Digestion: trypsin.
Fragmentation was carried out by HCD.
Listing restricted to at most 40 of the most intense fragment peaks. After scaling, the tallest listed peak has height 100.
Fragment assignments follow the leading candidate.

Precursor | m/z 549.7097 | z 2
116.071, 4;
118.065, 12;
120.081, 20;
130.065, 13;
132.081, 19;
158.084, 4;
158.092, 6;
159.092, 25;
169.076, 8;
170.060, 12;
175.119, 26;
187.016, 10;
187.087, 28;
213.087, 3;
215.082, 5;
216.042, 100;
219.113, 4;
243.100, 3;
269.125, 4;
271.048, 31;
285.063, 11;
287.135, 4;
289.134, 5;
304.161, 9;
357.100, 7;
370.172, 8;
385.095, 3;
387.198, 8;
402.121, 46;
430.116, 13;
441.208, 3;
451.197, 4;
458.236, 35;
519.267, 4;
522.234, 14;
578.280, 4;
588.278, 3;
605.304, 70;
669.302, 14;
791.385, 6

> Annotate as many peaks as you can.
175.119 y1, 304.161 y2, 451.197 y3, 522.234 y4, 669.302 y5, 430.116 b2, 158.092 y1-NH3, 287.135 y2-NH3, 387.198 y3-CH4SO, 458.236 y4-CH4SO, 605.304 y5-CH4SO, 791.385 y6-CH4SO, 216.042 a1, 402.121 a2, 219.113 FA internal, 120.081 Imm-F, 159.092 Imm-W

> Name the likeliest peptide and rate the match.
{"Y(ph)WFAM(ox)ER": "95%"}

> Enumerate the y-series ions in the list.
y1, y2, y3, y4 and y5.

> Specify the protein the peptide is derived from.
V-type proton ATPase subunit S1 (Atp6ap1, Q9R1Q9), residues 332 to 338.